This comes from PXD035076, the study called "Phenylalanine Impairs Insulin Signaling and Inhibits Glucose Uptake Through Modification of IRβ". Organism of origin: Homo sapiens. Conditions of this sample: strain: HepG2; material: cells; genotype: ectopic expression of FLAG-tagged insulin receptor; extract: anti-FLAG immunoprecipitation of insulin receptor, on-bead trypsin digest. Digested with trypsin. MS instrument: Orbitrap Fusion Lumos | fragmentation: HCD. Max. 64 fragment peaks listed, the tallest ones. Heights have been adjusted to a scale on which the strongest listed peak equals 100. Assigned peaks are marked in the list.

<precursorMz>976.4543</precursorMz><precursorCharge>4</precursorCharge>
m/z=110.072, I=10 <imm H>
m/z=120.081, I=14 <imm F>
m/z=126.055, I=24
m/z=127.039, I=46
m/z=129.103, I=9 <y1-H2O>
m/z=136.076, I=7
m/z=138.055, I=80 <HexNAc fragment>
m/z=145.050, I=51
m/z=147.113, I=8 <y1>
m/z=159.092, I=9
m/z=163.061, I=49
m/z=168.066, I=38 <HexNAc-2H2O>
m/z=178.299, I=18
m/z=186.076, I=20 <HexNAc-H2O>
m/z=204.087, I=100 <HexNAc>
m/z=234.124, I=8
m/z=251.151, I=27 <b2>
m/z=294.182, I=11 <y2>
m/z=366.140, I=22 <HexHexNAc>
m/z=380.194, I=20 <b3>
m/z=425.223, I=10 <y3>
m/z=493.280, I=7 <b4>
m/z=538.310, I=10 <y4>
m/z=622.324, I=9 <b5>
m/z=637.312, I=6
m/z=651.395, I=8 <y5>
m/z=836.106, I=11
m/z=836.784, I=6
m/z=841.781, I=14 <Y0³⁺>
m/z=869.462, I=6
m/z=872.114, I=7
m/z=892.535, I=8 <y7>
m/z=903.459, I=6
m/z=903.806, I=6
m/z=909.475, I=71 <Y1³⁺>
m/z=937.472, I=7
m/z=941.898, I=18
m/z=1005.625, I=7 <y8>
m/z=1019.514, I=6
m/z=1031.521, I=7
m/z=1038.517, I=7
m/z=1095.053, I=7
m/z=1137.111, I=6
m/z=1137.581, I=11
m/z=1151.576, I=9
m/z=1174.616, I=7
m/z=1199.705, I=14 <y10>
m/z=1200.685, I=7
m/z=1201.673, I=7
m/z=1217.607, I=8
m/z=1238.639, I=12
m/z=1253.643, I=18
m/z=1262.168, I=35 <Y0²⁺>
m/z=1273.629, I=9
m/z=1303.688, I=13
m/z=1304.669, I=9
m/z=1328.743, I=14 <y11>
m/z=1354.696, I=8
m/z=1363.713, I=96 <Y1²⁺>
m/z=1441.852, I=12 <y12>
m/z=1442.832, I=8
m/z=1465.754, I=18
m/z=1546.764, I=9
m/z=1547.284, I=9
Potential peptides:
* LHELEN[Glycan:HexNAc2Hex6]C[Carbamidomethyl]SVIEGHLQILLMFK picked at isotope +1: high, 90%
Mods: an N-glycan of composition HexNAc2Hex6 on N6 and carbamidomethylation on C7; Chemical formula: C165H269N31O72S2; Matched intensity: 58%; Bonds covered: 14 of 20; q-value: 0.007; Protein match: Insulin receptor (INSR, P06213); Protein's organism: Homo sapiens; Precursor neutral mass: 3901.788 Da (M+1 peak); Residues the ladder does not order: L1-H2, N6-V9, G12-H13, Q15-I16